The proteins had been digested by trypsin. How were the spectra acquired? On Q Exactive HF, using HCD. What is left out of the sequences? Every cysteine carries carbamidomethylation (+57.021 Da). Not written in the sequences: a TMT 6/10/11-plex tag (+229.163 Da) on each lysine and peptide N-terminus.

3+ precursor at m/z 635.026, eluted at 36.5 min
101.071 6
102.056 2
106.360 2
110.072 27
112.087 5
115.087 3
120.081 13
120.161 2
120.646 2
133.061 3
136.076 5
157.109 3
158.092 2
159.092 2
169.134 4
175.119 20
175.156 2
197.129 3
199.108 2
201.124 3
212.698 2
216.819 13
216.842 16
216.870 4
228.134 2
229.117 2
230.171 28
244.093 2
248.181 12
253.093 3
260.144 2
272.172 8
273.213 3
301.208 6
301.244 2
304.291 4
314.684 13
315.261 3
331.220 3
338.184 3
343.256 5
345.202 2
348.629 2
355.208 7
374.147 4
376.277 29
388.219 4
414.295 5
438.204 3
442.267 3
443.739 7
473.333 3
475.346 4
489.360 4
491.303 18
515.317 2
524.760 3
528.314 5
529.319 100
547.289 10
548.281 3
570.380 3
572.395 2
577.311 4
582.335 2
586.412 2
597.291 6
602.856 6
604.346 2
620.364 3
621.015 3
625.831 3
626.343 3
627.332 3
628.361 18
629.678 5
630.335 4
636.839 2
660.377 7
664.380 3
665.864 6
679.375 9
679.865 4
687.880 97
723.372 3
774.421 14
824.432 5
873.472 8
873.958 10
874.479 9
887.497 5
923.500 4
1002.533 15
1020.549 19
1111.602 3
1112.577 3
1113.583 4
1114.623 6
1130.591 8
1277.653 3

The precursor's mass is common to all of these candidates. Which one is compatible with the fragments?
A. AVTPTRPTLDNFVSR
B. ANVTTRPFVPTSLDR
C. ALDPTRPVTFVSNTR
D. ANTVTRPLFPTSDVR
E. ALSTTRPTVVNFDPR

The peptide is ALDPTRPVTFVSNTR (C). Matched b and y ions by option: 2 for A, 2 for B, 11 for C, 2 for D and 5 for E.

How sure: very high
Labelled peaks:
m/z 112.087: R-NH3 immonium
m/z 120.081: F immonium
m/z 157.109: y1-H2O
m/z 158.092: y1-NH3
m/z 169.134: PV-CO internal
m/z 175.119: y1
m/z 197.129: PV internal
m/z 199.108: PT internal
m/z 201.124: VT internal
m/z 229.117: LD internal
m/z 230.171: cleaved tag
m/z 273.213: a1
m/z 301.208: b1
m/z 355.208: PTR internal
m/z 414.295: b2
m/z 442.267: b6 2+
m/z 529.319: b3
m/z 582.335: b9-NH3 2+
m/z 630.335: y11-H2O 2+
m/z 664.380: b10 2+
m/z 679.375: y12-NH3 2+
m/z 687.880: y12 2+
m/z 723.372: y6
m/z 824.432: y7
m/z 923.500: y8
m/z 1002.533: y9-H2O
m/z 1020.549: y9
Further peaks fit a co-eluting peptide: TSELNLDQFHDK, charge 3, m/z 635.68; its peaks: y1 376.277, y2 491.303, y3 628.361, b4 660.377, b5 774.421, b8 1130.591, b9 1277.653